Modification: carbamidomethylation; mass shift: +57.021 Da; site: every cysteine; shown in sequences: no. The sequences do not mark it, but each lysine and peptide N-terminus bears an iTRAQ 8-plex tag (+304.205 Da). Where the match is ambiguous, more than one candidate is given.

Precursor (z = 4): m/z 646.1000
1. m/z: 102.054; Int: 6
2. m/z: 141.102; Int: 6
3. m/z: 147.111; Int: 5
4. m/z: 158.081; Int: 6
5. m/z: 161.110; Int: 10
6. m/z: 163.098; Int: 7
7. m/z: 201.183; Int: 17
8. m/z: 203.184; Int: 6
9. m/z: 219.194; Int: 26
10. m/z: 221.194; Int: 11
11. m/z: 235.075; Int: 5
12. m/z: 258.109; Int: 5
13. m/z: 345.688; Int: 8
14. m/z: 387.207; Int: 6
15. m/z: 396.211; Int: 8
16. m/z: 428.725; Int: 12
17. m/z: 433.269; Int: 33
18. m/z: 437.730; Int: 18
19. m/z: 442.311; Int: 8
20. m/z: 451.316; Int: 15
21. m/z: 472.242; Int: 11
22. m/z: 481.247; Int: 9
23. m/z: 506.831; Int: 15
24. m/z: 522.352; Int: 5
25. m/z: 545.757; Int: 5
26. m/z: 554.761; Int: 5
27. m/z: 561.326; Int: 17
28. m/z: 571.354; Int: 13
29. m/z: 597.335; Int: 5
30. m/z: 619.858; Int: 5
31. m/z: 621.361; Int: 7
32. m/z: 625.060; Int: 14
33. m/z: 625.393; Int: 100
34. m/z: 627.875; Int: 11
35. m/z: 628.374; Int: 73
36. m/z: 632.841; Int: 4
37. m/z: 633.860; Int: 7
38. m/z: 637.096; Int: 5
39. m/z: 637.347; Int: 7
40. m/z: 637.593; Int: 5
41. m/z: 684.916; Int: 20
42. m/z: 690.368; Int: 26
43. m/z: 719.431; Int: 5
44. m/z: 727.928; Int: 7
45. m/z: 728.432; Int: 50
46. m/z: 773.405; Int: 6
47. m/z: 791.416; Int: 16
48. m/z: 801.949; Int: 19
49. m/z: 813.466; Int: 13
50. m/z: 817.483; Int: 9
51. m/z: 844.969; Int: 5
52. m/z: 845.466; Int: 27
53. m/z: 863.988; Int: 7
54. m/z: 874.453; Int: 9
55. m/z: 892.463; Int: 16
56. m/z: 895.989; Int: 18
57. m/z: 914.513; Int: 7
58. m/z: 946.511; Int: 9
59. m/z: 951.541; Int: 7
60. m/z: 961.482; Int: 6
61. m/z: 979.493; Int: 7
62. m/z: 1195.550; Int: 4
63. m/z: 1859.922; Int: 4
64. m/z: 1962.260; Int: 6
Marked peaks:
- y1 +K, 451.316
- y2(2+) +K, 442.311
- y3(2+) +E, 506.831
- y4(2+) +E, 571.354
- y5(2+) +N, 628.374
- y6(2+) +L, 684.916
- y7(2+) +S, 728.432
- y8(2+) +M(ox), 801.949
- y9(2+) +S, 845.466
- y10(2+) +T, 895.989
- y11(2+) +T, 946.511
- b1 +Q, 433.269
- b2 +Q, 561.326
- b3 +E, 690.368
- b4 +T, 791.416
- b5 +T, 892.463
- b6 +S, 979.493
- y5-NH3(2+), 619.858
- y7-H2O(2+), 719.431
- y9-CH4SO(2+), 813.466
- y10-CH4SO(2+), 863.988
- y11-CH4SO(2+), 914.513
- b4-H2O, 773.405
- b5-H2O, 874.453
- b6-H2O, 961.482
- b8-H2O, 1195.550
- internal-SM(ox), 235.075
- internal-QE, 258.109
- E immonium, 102.054
Peptide matches:
1. QQETTSM(ox)SLNEEKK - 0.99
Mods: oxidation on M7 | Bonds covered: 13 of 13

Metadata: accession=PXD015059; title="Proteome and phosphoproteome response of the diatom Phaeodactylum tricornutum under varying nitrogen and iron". The sample analysed here came from Phaeodactylum tricornutum. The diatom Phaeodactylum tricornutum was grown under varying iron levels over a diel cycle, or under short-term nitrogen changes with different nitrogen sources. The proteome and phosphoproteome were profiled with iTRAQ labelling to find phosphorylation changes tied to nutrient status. Conditions of this sample: material: cells; fraction: fraction 2. Spectra from LTQ Orbitrap Velos.